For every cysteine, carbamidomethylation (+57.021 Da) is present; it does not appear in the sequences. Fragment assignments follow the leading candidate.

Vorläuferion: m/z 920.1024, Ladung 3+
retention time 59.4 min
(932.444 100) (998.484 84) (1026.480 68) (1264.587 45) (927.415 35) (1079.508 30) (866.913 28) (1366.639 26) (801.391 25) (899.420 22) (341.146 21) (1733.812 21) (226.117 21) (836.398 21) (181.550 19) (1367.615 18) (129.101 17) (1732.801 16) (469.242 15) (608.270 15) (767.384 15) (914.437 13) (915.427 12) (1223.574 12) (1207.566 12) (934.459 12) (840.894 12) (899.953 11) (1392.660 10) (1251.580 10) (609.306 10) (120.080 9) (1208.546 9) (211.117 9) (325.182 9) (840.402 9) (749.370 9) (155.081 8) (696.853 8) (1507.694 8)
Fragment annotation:
m/z 608.270: y4
m/z 932.444: y7
m/z 1079.508: y8
m/z 1207.566: y9
m/z 1264.587: y10
m/z 696.853: y11^2
m/z 1507.694: y12
m/z 1732.801: y15
m/z 866.913: y15^2
m/z 609.306: b5
m/z 767.384: b7
m/z 927.415: b8
m/z 1026.480: b9
m/z 1251.580: b12
m/z 1366.639: b13
m/z 840.402: b16^2
m/z 915.427: y7-17
m/z 211.117: b2-17
m/z 749.370: b7-18
m/z 899.420: a8
m/z 998.484: a9
m/z 914.437: precursor-17^3
m/z 155.081: PG internal
m/z 226.117: PGA internal
m/z 341.146: PGAD internal
m/z 469.242: PGADK internal
m/z 120.080: F immonium
m/z 1733.812: y15 M+1
Putative peptide: ARFFSASCVPGADKGQFPNLCRLC
How sure: strong
Modifications: only the fixed ones; Formula: C119H184N36O34S3; Theoretical neutral mass: 2757.2938 Da; Precursor mass error: -3.0 ppm; Matched intensity: 79%; Protein's organism: Homo sapiens; Measured neutral mass: 2757.285 Da

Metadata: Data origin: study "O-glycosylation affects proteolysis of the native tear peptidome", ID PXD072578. The sample originates from Homo sapiens. Conditions of this sample: material: tear fluid; extract: endogenous peptides (10 kDa filtrate). The peptides went into the measurement without being digested by a protease. For these measurements the instrument was Orbitrap Eclipse and fragmentation was done by HCD.